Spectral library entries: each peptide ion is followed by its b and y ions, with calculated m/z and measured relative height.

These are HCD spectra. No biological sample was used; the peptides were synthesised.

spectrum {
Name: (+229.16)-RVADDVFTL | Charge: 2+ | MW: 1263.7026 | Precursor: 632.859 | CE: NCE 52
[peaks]
132.102 14.0 <y1>
233.150 11.0 <y2>
336.206 83.0 <b4++>
386.271 21.0 <b1>
393.719 100.0 <b5++>
485.340 3.0 <b2>
556.377 6.0 <b3>
671.404 27.0 <b4>
786.431 44.0 <b5>
885.499 1.0 <b6>
}

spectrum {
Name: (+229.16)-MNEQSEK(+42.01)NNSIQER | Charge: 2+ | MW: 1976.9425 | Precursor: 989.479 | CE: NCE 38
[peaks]
175.119 100.0 <y1>
304.162 14.0 <y2>
361.211 58.0 <b1>
432.220 24.0 <y3>
475.254 37.0 <b2>
545.304 11.0 <y4>
604.296 33.0 <b3>
632.336 23.0 <y5>
732.355 25.0 <b4>
746.379 9.0 <y6>
752.355 2.0 <y12++>
819.387 11.0 <b5>
860.422 11.0 <y7>
902.423 2.0 <b13++>
948.429 17.0 <b6>
1030.528 13.0 <y8>
1118.535 7.0 <b7>
1159.570 2.0 <y9>
1232.578 4.0 <b8>
1246.602 7.0 <y10>
1374.661 4.0 <y11>
1503.703 2.0 <y12>
1617.746 2.0 <y13>
}

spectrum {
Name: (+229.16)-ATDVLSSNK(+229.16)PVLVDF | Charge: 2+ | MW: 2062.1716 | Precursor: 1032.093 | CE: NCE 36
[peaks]
281.113 4.0 <y2>
301.207 26.0 <b1>
402.255 12.0 <b2>
517.282 100.0 <b3>
616.350 35.0 <b4>
687.903 88.0 <b9++>
689.387 8.0 <y6>
729.434 29.0 <b5>
736.430 17.0 <b10++>
785.964 86.0 <b11++>
816.466 12.0 <b6>
842.506 83.0 <b12++>
892.040 34.0 <b13++>
903.498 5.0 <b7>
949.554 47.0 <b14++>
1017.541 11.0 <b8>
1046.645 7.0 <y7>
1160.688 3.0 <y8>
1247.720 4.0 <y9>
1334.752 8.0 <y10>
1374.799 6.0 <b9>
1447.836 3.0 <y11>
1546.904 4.0 <y12>
}

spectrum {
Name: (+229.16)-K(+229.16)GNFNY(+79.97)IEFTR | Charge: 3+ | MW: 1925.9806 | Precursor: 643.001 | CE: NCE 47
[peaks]
175.119 76.0 <y1>
276.167 17.0 <y2>
294.218 7.0 <b1++>
322.728 6.0 <b2++>
379.750 30.0 <b3++>
423.235 31.0 <y3>
453.284 22.0 <b4++>
510.306 100.0 <b5++>
552.278 15.0 <y4>
587.428 3.0 <b1>
631.820 26.0 <b6++>
644.450 2.0 <b2>
665.362 10.0 <y5>
752.884 2.0 <b8++>
758.492 5.0 <b3>
905.561 2.0 <b4>
908.391 2.0 <y6>
1019.604 4.0 <b5>
}

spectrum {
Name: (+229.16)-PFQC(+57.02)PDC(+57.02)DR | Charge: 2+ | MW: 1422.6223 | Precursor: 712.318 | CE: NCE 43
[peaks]
175.119 100.0 <y1>
290.146 9.0 <y2>
327.223 3.0 <b1>
450.177 97.0 <y3>
474.291 31.0 <b2>
565.203 4.0 <y4>
602.350 40.0 <b3>
662.256 22.0 <y5>
762.381 13.0 <b4>
822.287 9.0 <y6>
950.345 6.0 <y7>
974.460 10.0 <b6>
1097.414 3.0 <y8>
}